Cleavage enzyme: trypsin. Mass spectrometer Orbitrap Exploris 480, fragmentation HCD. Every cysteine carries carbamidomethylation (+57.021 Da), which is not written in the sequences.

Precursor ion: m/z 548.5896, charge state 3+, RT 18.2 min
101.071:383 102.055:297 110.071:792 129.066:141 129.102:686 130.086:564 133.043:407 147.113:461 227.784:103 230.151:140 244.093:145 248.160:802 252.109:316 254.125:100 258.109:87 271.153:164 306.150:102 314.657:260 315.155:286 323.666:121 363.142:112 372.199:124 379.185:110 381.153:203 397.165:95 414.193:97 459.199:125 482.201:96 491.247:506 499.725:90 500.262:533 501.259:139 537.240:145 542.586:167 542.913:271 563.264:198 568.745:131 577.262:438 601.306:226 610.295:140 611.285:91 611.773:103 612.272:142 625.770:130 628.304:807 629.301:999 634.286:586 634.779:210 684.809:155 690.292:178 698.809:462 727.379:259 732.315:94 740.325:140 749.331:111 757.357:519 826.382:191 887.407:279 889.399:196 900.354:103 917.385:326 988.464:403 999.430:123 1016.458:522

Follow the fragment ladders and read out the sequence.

For the precursor at m/z 548.5896 in charge state 3+, the neutral mass is 1642.747 Da.

y series, read from the C-terminus, starting from water plus a proton (19.018):
y1 147.113: +128.095 = K
y2 248.160: +101.047 = T
y4 491.247: +243.087 = a gap, perhaps D + Q, or E + N, or G + W
y5 628.304: +137.057 = H
y6 727.379: +99.075 = V
y7 887.407: +160.028 = C(+57.02)
Remainder from the last y ion to MH+: 756.35 = a stretch that the mass alone does not identify

b-ion ladder, read starting at the N-terminus, from a single proton (1.007):
b2 271.153: +270.146 = a gap, perhaps N + R
b3 372.199: +101.046 = T
b4 500.262: +128.063 = Q
b5 629.301: +129.039 = E
b6 757.357: +128.056 = Q
b7 917.385: +160.028 = C(+57.02)
b8 1016.458: +99.073 = V

From these steps alone: [270.146]TQEQCVH[243.087]TK.

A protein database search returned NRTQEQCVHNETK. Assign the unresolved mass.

270.146: NR, 270.144 by calculation
243.087: NE, 243.086 by calculation
The whole peptide comes to 1642.748 Da, against 1642.747 measured.

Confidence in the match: 0.99
Fragment matches: [(629.301, "b5"), (628.304, "y5"), (248.160, "y2"), (110.071, "Imm-H"), (129.102, "y1-H2O"), (634.286, "b10++"), (130.086, "y1-NH3"), (500.262, "b4"), (1016.458, "b8"), (757.357, "b6"), (491.247, "y4"), (698.809, "b11++"), (147.113, "y1"), (577.262, "b9++"), (133.043, "Imm-C(cam)"), (988.464, "a8"), (101.071, "Imm-Q"), (917.385, "b7"), (252.109, "HN internal"), (102.055, "Imm-E"), (315.155, "b5++"), (887.407, "y7"), (542.913, "precursor-NH3+++"), (314.657, "y5++"), (727.379, "y6"), (601.306, "a5"), (381.153, "HNE internal"), (889.399, "a7"), (690.292, "b11-NH3++"), (542.586, "precursor-H2O+++"), (271.153, "b2"), (244.093, "NE internal"), (612.272, "b5-NH3"), (740.325, "b6-NH3"), (230.151, "y2-H2O"), (610.295, "y5-H2O"), (568.745, "b9-NH3++"), (625.770, "b10-NH3++"), (459.199, "b7++"), (372.199, "b3"), (999.430, "b8-NH3"), (363.142, "HNE-H2O internal"), (749.331, "b12++"), (379.185, "b6++"), (900.354, "b7-NH3"), (306.150, "b5-H2O++"), (254.125, "b2-NH3"), (482.201, "HNET internal"), (397.165, "CVH internal"), (611.285, "b5-H2O"), (499.725, "b8-H2O++"), (258.109, "QE internal")]